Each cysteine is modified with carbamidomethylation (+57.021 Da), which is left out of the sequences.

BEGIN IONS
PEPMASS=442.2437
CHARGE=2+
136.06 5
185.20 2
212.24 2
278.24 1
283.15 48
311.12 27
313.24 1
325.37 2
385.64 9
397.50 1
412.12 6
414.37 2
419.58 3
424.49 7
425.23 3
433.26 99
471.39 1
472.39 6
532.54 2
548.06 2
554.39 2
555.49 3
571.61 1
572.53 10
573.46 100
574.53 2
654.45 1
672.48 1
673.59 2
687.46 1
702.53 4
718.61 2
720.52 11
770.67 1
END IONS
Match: YFTFLGK[Label:13C(6)15N(2)] - confident
Error: -0.3 ppm | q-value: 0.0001 | Species: Staphylococcus aureus | Precursor neutral mass: 882.473 Da | Order not fixed by the main ion series: G6-K7
Labelled peaks:
212.24  y2
283.15  a2
311.12  b2
325.37  y3
412.12  b3
433.26  parent-H2O^2+
472.39  y4
555.49  y5-H2O
573.46  y5
574.53  y5 13C
702.53  y6-H2O
720.52  y6

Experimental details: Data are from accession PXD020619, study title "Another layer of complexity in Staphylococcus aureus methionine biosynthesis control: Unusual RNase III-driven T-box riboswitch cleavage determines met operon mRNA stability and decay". The sample was taken from Staphylococcus aureus subsp. aureus str. Newman. Conditions of this sample: strain: Newman; material: cells; medium: chemically defined medium without methionine; treatment: methionine addition after methionine deprivation; dose: 10 mM methionine. Proteins were subjected to digestion with trypsin. Low-resolution MS/MS; allow 0.5 m/z on fragment masses.